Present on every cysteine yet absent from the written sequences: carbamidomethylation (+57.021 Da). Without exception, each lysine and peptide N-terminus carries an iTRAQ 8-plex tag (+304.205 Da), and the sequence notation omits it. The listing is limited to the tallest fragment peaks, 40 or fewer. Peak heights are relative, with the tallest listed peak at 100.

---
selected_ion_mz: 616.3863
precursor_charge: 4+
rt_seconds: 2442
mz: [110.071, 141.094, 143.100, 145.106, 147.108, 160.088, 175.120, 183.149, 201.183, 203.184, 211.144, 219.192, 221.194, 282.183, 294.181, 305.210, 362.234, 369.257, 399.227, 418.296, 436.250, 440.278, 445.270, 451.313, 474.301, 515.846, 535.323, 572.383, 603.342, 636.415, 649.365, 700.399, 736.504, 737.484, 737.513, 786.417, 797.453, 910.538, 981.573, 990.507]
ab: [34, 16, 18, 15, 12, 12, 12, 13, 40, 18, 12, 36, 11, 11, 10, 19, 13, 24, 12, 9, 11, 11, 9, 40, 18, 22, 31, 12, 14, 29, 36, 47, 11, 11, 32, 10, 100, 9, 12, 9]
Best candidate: KPPVLQPLALPPELSVR, almost certain, 99%
Chemical formula: C101[13C]14H196N28[15N]2O28
Precursor error: -3.4 ppm
Intensity explained: 52%
Protein: Phosphoribosylformylglycinamidine synthase (Pfas, Q5SUR0)
Residues: 645-661
Species: Mus musculus
Measured neutral mass: 2461.516 Da
Residues whose order the peaks leave open: P2-V4, P7-L8, L14-V16
Ion assignments: y1+ at 175.12; internal PL-CO at 183.15; internal PL at 211.14; internal PPV at 294.18; whole tag at 305.21; b1++ at 369.26; y7++ at 399.23; y4+ at 474.30; b4++ at 515.85; internal PPVLQ at 535.32; b5++ at 572.38; y5+ at 603.34; b6++ at 636.42; y6+ at 700.40; b1+ at 737.51; y7+ at 797.45; y8+ at 910.54; y9+ at 981.57

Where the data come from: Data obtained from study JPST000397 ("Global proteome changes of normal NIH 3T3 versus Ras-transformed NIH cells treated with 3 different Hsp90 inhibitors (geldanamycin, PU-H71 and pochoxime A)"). The biological material was derived from Mus musculus. Conditions of this sample: material: cultured fibroblast cells; time: 24 h treatment; medium: DMEM with 10% fetal bovine serum; mixed in run: normal NIH-3T3 and Ras-transformed NIH-3T3 cells treated with vehicle (DMSO), geldanamycin, PU-H71 or pochoxime A. Digest: trypsin. Mass spectrometer used: TripleTOF 5600.